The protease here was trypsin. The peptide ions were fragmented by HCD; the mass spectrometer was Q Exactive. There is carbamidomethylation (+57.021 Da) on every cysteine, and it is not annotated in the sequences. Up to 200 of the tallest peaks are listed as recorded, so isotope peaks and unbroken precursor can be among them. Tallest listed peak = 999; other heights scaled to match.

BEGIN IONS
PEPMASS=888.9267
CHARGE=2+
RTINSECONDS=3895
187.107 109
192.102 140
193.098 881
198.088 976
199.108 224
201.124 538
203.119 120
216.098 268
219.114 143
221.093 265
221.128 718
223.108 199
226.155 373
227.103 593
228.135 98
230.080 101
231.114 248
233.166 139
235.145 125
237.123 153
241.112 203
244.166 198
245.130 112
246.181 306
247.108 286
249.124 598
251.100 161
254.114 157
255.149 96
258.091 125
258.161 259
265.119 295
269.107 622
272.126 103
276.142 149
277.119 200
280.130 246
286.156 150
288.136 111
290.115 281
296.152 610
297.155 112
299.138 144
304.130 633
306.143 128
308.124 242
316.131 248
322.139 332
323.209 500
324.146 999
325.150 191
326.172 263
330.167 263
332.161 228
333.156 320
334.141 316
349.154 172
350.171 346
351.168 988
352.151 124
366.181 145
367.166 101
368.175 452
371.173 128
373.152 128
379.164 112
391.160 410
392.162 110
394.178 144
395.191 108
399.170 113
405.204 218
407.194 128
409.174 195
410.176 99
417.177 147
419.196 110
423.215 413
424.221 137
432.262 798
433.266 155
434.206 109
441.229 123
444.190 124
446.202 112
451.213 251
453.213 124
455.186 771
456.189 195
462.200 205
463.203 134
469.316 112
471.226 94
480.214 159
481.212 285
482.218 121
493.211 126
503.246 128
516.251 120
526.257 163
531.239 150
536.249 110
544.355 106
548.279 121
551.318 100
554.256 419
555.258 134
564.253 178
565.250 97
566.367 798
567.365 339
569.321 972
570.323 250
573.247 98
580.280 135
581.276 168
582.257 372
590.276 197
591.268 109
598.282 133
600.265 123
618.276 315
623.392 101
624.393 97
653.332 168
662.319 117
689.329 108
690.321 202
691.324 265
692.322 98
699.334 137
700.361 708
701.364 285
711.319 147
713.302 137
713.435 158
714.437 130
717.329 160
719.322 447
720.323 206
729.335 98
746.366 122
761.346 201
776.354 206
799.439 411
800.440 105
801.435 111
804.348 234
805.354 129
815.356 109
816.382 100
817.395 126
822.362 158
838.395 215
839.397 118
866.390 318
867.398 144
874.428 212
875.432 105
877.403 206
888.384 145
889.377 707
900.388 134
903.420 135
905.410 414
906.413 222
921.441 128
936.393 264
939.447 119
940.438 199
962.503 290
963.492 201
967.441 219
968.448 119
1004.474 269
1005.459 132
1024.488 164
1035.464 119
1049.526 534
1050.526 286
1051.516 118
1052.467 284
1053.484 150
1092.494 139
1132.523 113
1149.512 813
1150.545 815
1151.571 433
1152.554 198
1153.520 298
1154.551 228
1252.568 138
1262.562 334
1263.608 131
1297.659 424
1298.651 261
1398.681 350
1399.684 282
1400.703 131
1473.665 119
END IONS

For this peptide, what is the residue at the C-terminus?
The residue is lysine (K).

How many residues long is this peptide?
The peptide has 15 residues.

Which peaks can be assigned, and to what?
351.168 -> a4, 198.088 -> b3-H2O, 569.321 -> y4, 432.262 -> y3, 700.361 -> y5, 1049.526 -> y8, 1297.659 -> y10, 799.439 -> y6, 1398.681 -> y11, 246.181 -> y2, 962.503 -> y7, 1050.526 -> y8 isotope, 701.364 -> y5 isotope, 1399.684 -> y11 isotope, 216.098 -> b3, 691.324 -> y11-NH3^2+, 570.323 -> y4 isotope, 462.200 -> b5-H2O, 480.214 -> b5, 433.266 -> y3 isotope, 463.203 -> b5-H2O isotope, 379.164 -> b4, 815.356 -> b8, 800.440 -> y6 isotope

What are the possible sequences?
ASGYTFTSYVMHWVK
Confidence: very high, 99%

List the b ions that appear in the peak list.
b3, b4, b5 and b8.

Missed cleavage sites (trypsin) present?
None.

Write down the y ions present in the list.
y2, y3, y4, y5, y6, y7, y8, y10 and y11.